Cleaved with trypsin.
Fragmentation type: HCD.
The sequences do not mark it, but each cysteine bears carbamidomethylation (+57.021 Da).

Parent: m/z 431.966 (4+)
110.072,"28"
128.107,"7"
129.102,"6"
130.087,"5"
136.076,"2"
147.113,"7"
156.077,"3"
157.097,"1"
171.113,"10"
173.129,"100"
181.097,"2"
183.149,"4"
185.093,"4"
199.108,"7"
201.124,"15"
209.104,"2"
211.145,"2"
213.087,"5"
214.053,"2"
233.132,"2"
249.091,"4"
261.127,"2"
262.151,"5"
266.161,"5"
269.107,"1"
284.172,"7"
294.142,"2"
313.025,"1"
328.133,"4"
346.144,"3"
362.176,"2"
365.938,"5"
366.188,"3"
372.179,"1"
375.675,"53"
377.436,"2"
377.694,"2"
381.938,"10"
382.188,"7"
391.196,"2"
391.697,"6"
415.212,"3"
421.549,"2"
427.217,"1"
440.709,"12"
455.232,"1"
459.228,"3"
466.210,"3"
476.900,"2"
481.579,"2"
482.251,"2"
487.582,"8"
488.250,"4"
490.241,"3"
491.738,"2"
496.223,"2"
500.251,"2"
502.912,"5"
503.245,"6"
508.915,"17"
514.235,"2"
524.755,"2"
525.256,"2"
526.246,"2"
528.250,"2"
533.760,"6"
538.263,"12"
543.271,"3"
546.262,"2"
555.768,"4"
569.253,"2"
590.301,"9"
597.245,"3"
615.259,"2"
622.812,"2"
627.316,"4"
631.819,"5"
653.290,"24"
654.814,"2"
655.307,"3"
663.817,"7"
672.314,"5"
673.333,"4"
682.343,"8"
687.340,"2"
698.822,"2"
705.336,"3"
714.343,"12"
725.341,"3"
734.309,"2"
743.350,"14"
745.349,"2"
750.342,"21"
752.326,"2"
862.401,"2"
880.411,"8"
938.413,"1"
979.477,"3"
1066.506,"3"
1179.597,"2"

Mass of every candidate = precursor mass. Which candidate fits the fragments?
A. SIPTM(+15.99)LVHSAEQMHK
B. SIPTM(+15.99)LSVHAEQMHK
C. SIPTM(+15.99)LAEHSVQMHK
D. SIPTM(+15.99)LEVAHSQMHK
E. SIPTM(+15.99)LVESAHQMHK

Candidate B, SIPTM(+15.99)LSVHAEQMHK. b and y ions matched in the spectrum: 16 for A, 21 for B, 13 for C, 13 for D and 13 for E.

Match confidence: secure
Labelled peaks:
  110.072 imm H
  129.102 y1-H2O
  130.087 y1-NH3
  147.113 y1
  171.113 PT-CO internal
  173.129 a2
  181.097 PT-H2O internal
  183.149 IP-CO internal
  199.108 PT internal
  201.124 b2
  209.104 HA internal
  211.145 IP internal
  233.132 M(+15.99)L-CO internal
  249.091 TM(+15.99) internal
  261.127 M(+15.99)L internal
  266.161 y2-H2O
  269.107 MH internal
  284.172 y2
  294.142 y7^3+
  328.133 PTM(+15.99)-H2O internal
  346.144 PTM(+15.99) internal
  362.176 TM(+15.99)L internal
  372.179 y6^2+
  381.938 y13^4+
  382.188 y13^4+ isotope
  415.212 y3
  440.709 y7^2+
  459.228 IPTM(+15.99) internal
  490.241 y8^2+
  508.915 y13^3+
  524.755 y9-H2O^2+
  525.256 y9-H2O^2+ isotope
  526.246 y4-NH3
  528.250 b5-H2O
  533.760 y9^2+
  543.271 y4
  546.262 b5
  590.301 y10^2+
  631.819 y11-CH4SO^2+
  654.814 y11-H2O^2+
  655.307 y11-NH3^2+
  663.817 y11^2+
  672.314 y5
  682.343 y12-CH4SO^2+
  705.336 y12-H2O^2+
  714.343 y12^2+
  725.341 y6-H2O
  743.350 y6
  862.401 y7-H2O
  880.411 y7
  979.477 y8
  1066.506 y9
  1179.597 y10